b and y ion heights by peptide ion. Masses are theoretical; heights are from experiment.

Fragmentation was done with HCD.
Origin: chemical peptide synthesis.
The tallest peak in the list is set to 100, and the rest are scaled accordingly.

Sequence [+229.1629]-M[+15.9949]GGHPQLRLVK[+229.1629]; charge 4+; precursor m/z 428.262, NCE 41
314.657 / 1 (b4++)
361.580 / 5 (y7+++)
372.768 / 4 (y4++)
376.276 / 36 (y1)
377.206 / 5 (b1)
407.266 / 1 (y8+++)
429.310 / 21 (y5++)
434.227 / 6 (b2)
445.280 / 2 (y10+++)
475.344 / 21 (y2)
491.249 / 16 (b3)
493.340 / 50 (y6++)
541.866 / 100 (y7++)
588.428 / 17 (y3)
610.395 / 3 (y8++)
628.307 / 3 (b4)
667.417 / 4 (y10++)

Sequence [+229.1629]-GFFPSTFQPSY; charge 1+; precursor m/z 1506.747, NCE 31
269.113 / 7 (y2)
287.192 / 16 (b1)
366.166 / 13 (y3)
434.260 / 54 (b2)
494.225 / 4 (y4)
581.328 / 100 (b3)
678.381 / 4 (b4)
765.413 / 22 (b5)
866.461 / 37 (b6)
926.425 / 6 (y8)
1013.529 / 33 (b7)
1141.588 / 40 (b8)

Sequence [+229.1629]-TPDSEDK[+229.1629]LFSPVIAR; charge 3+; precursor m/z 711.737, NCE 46
175.119 / 100 (y1)
246.156 / 18 (y2)
331.218 / 79 (b1)
359.240 / 13 (y3)
458.309 / 4 (y4)
543.298 / 46 (b3)
555.361 / 35 (y5)
616.332 / 42 (b7++)
642.393 / 23 (y6)
672.874 / 24 (b8++)
687.919 / 4 (y10++)
746.408 / 11 (b9++)
752.440 / 1 (y11++)
759.372 / 7 (b5)
789.462 / 25 (y7)
789.924 / 8 (b10++)
795.956 / 8 (y12++)
874.399 / 30 (b6)
901.996 / 6 (y14++)
902.546 / 20 (y8)
1259.804 / 2 (y9)

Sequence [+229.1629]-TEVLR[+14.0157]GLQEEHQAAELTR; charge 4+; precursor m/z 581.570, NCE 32
175.119 / 17 (y1)
276.167 / 8 (y2)
389.251 / 20 (y3)
394.717 / 3 (y7++)
421.768 / 3 (b5++)
460.260 / 8 (b2)
463.246 / 18 (y8++)
506.821 / 5 (b7++)
512.617 / 31 (b11+++)
518.293 / 59 (y4)
527.767 / 8 (y9++)
555.304 / 50 (b12+++)
559.329 / 7 (b3)
570.851 / 12 (b8++)
578.983 / 20 (b13+++)
589.330 / 59 (y5)
602.662 / 4 (b14+++)
635.372 / 47 (b9++)
645.676 / 4 (b15+++)
660.367 / 100 (y6)
672.413 / 5 (b4)
699.893 / 86 (b10++)
741.371 / 4 (y13++)
768.423 / 32 (b11++)
788.426 / 41 (y7)
925.485 / 3 (y8)

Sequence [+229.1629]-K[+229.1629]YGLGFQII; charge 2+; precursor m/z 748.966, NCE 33
132.102 / 1 (y1)
245.186 / 3 (y2)
460.802 / 3 (b4++)
489.313 / 5 (b5++)
562.847 / 16 (b6++)
587.428 / 3 (b1)
626.876 / 100 (b7++)
683.418 / 40 (b8++)
750.491 / 1 (b2)
920.597 / 2 (b4)
977.618 / 2 (b5)
1124.687 / 4 (b6)
1252.745 / 3 (b7)

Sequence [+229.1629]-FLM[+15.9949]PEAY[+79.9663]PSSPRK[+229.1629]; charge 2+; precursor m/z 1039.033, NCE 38
376.276 / 44 (y1)
377.239 / 100 (b1)
490.323 / 98 (b2)
532.377 / 3 (y2)
607.810 / 2 (y8++)
629.430 / 34 (y3)
637.358 / 27 (b3)
716.462 / 13 (y4)
720.858 / 11 (y10++)
900.546 / 24 (y6)
934.491 / 3 (b6)
1143.576 / 4 (y7)
1214.613 / 11 (y8)
1440.709 / 24 (y10)

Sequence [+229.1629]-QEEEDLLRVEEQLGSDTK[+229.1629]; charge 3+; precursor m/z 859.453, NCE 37
358.229 / 26 (b1)
376.276 / 30 (y1)
477.323 / 94 (y2)
487.271 / 16 (b2)
592.350 / 8 (y3)
616.314 / 13 (b3)
621.830 / 12 (b8++)
679.382 / 11 (y4)
735.885 / 17 (b10++)
736.404 / 50 (y5)
745.357 / 12 (b4)
800.407 / 19 (b11++)
802.446 / 4 (y12++)
849.488 / 20 (y6)
858.988 / 100 (y13++)
860.383 / 65 (b5)
864.436 / 12 (b12++)
916.502 / 9 (y14++)
920.978 / 4 (b13++)
973.468 / 19 (b6)
977.547 / 9 (y7)
981.023 / 6 (y15++)
1045.544 / 10 (y16++)
1050.518 / 40 (b16++)
1086.552 / 10 (b7)
1101.042 / 4 (b17++)
1106.589 / 8 (y8)
1110.066 / 17 (y17++)
1235.632 / 4 (y9)
1334.700 / 4 (y10)

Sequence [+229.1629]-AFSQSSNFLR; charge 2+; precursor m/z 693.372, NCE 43
175.119 / 100 (y1)
288.203 / 14 (y2)
301.207 / 69 (b1)
435.271 / 10 (y3)
448.276 / 44 (b2)
535.308 / 34 (b3)
636.346 / 11 (y5)
663.366 / 36 (b4)
723.378 / 12 (y6)
750.398 / 23 (b5)
837.430 / 20 (b6)
851.437 / 7 (y7)
938.469 / 15 (y8)
951.473 / 36 (b7)
1085.537 / 16 (y9)
1098.542 / 6 (b8)

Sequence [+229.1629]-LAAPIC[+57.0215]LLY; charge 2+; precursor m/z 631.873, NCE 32
182.081 / 7 (y1)
295.165 / 14 (y2)
343.254 / 3 (b1)
414.291 / 6 (b2)
485.328 / 62 (b3)
582.381 / 4 (b4)
695.465 / 86 (b5)
855.496 / 100 (b6)
968.580 / 50 (b7)
1081.664 / 3 (b8)

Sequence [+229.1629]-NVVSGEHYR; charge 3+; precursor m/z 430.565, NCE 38
175.119 / 21 (y1)
238.124 / 12 (y3++)
331.156 / 7 (y5++)
338.182 / 23 (y2)
344.213 / 100 (b1)
443.282 / 93 (b2)
475.241 / 24 (y3)
542.350 / 9 (b3)
604.284 / 7 (y4)
661.305 / 18 (y5)
686.403 / 7 (b5)
748.337 / 45 (y6)
847.406 / 4 (y7)

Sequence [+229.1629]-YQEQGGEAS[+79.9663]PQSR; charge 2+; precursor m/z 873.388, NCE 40
175.119 / 42 (y1)
262.151 / 15 (y2)
393.234 / 51 (b1)
487.262 / 100 (y4)
521.292 / 39 (b2)
650.335 / 33 (b3)
778.393 / 24 (b4)
835.415 / 14 (b5)
892.436 / 24 (b6)
1021.479 / 37 (b7)
1092.516 / 10 (b8)

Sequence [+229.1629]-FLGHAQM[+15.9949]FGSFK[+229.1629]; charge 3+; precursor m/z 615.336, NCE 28
342.705 / 42 (b4++)
376.276 / 29 (y1)
377.239 / 3 (b1)
378.224 / 32 (b5++)
407.737 / 3 (y5++)
442.253 / 100 (b6++)
481.254 / 8 (y6++)
490.323 / 4 (b2)
515.771 / 92 (b7++)
523.344 / 29 (y2)
545.284 / 7 (y7++)
547.344 / 17 (b3)
580.802 / 8 (y8++)
589.305 / 31 (b8++)
610.376 / 32 (y3)
617.816 / 19 (b9++)
649.332 / 2 (y9++)
661.332 / 5 (b10++)
667.398 / 77 (y4)
684.403 / 30 (b4)
734.866 / 1 (b11++)
755.440 / 21 (b5)
814.466 / 44 (y5)
883.499 / 5 (b6)
961.501 / 11 (y6)
1089.560 / 2 (y7)

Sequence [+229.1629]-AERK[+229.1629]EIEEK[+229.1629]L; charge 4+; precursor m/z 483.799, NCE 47
132.102 / 29 (y1)
293.679 / 25 (b3++)
301.207 / 78 (b1)
358.222 / 41 (b5+++)
430.250 / 69 (b2)
438.931 / 20 (b7+++)
481.945 / 20 (b8+++)
489.360 / 100 (y2)
536.829 / 19 (b5++)
586.351 / 47 (b3)
593.371 / 39 (b6++)
618.402 / 66 (y3)
657.893 / 22 (b7++)
722.414 / 25 (b8++)
747.445 / 64 (y4)
860.529 / 24 (y5)
989.572 / 8 (y6)

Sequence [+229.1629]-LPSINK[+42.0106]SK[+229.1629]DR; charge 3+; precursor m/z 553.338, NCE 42
175.119 / 94 (y1)
290.146 / 4 (y2)
324.206 / 2 (y3++)
343.254 / 100 (b1)
367.722 / 3 (y4++)
440.307 / 4 (b2)
452.774 / 4 (y5++)
462.789 / 3 (b6++)
509.796 / 4 (y6++)
527.339 / 40 (b3)
566.338 / 4 (y7++)
609.854 / 6 (y8++)
640.423 / 9 (b4)
647.404 / 2 (y3)
658.380 / 68 (y9++)
734.436 / 7 (y4)
742.448 / 10 (b9++)
754.466 / 9 (b5)
904.541 / 3 (y5)
1018.584 / 5 (y6)
1131.668 / 2 (y7)
1218.700 / 4 (y8)
1315.753 / 4 (y9)